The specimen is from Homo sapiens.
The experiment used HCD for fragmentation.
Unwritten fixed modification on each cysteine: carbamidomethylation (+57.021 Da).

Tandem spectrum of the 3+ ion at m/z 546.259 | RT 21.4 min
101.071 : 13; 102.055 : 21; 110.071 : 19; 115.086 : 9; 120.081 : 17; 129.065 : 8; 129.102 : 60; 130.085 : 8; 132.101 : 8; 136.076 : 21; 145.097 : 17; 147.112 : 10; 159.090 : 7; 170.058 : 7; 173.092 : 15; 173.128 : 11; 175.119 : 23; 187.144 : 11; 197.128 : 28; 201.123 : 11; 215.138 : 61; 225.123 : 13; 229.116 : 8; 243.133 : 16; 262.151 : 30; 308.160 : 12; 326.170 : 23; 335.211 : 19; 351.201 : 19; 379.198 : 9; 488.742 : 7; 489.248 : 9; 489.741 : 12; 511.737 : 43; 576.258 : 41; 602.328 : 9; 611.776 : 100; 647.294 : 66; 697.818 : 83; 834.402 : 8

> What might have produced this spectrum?
1) ELTAAEMRGTGEESR | 99%

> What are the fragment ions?
a1 102.055 | int(TA-28) 145.097 | int(TA) 173.092 | y1 175.119 | a2 215.138 | b2-18 225.123 | b2 243.133 | y2 262.151 | b3-18 326.170 | y9^2 511.737 | y10^2 576.258 | y11^2 611.776 | y12^2 647.294 | y13^2 697.818